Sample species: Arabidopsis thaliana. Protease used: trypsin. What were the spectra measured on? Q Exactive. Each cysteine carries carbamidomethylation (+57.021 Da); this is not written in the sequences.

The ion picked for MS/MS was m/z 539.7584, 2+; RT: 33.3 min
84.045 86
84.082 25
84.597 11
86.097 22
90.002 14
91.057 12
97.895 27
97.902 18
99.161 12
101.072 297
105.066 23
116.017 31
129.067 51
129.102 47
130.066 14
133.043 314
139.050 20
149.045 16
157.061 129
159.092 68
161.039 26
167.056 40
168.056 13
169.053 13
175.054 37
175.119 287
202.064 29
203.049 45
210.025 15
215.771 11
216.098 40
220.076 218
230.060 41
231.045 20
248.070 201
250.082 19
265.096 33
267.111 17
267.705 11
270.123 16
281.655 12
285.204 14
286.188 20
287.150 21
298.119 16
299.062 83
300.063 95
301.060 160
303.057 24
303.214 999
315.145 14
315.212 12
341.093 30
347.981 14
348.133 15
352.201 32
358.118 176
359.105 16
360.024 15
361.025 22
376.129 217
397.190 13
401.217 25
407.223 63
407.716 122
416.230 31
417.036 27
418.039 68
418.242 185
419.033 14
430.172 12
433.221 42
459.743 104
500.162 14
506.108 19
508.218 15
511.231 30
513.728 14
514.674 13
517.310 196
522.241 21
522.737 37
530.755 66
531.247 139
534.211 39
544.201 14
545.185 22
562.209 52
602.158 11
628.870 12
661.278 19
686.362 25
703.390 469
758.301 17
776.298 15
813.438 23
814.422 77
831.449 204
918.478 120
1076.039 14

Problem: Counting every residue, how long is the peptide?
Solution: 8 residues.

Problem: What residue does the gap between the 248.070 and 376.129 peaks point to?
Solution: The residue mass of glutamine (Q) is 128.059, which matches the gap of 128.059.

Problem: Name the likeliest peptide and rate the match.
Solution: CSQWVDKR, probability 0.99

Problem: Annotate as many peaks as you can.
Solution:
* 84.045 = immonium Q-NH3
* 84.082 = immonium K-NH3
* 101.072 = immonium Q
* 133.043 = a1
* 159.092 = immonium W
* 175.119 = y1
* 216.098 = internal-SQ
* 220.076 = a2
* 230.060 = b2-H2O
* 248.070 = b2
* 285.204 = y2-H2O
* 286.188 = y2-NH3
* 287.150 = internal-QW-CO
* 303.214 = y2
* 315.145 = internal-QW
* 348.133 = a3
* 352.201 = y5 2+
* 358.118 = b3-H2O
* 359.105 = b3-NH3
* 376.129 = b3
* 401.217 = y3-NH3
* 407.223 = y6-H2O 2+
* 407.716 = y6-NH3 2+
* 416.230 = y6 2+
* 418.242 = y3
* 459.743 = y7 2+
* 517.310 = y4
* 530.755 = precursor-H2O 2+
* 531.247 = precursor-NH3 2+
* 534.211 = a4
* 544.201 = b4-H2O
* 545.185 = b4-NH3
* 562.209 = b4
* 661.278 = b5
* 686.362 = y5-NH3
* 703.390 = y5
* 758.301 = b6-H2O
* 776.298 = b6
* 813.438 = y6-H2O
* 814.422 = y6-NH3
* 831.449 = y6
* 918.478 = y7

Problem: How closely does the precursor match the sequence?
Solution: We calculate m/z 539.7586, so the error is -0.3 ppm.